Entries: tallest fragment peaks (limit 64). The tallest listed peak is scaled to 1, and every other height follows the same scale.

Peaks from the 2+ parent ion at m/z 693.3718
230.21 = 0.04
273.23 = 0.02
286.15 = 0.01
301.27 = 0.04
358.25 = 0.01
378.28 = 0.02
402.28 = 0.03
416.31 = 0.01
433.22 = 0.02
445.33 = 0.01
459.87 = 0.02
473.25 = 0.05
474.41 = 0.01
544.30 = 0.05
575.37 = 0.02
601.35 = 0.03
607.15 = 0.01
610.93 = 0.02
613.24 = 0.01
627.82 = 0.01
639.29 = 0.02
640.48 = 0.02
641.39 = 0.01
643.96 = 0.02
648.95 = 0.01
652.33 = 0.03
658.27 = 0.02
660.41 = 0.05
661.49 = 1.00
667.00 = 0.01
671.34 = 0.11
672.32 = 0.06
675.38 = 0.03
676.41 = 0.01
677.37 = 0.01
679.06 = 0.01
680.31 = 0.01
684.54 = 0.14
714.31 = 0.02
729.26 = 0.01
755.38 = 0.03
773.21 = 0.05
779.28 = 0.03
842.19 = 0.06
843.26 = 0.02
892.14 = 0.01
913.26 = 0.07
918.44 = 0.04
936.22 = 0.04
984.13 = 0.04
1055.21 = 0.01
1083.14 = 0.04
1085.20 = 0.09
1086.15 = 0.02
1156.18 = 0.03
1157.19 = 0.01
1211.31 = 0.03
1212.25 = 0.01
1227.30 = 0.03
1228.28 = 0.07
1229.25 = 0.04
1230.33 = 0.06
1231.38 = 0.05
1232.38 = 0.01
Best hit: [+229.1629]-ATAAGATYFQR
Assignment confidence: 0.99
Other possibilities: none
Chemical formula: C59[13C]4H97N16[15N]O18 | Error: -0.8 ppm | Share of listed intensity explained: 23% | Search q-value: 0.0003 | Species: Homo sapiens
What each peak is: b2 at 402.28, b3 at 473.25, b3 isotope at 474.41, b4 at 544.30, b5 at 601.35, b7-H2O at 755.38, b7 at 773.21, y7 at 842.19, y7 isotope at 843.26, y8 at 913.26, b8-H2O at 918.44, b8 at 936.22, y9 at 984.13, y10 at 1085.20, y10 isotope at 1086.15, b10 at 1211.31, b10 isotope at 1212.25

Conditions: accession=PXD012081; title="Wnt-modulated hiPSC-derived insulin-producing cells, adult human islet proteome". Taxonomy: Homo sapiens. Sample conditions: run type: fraction series; material: hiPSC-derived pancreatic endocrine cells and adult pancreatic islets (mixed in TMT pool); extract: basic pH reversed-phase peptide fraction. The proteins were cleaved with trypsin. The instrument was Orbitrap Fusion, and the fragmentation method was CID. Fragment m/z values are accurate only to about 0.5.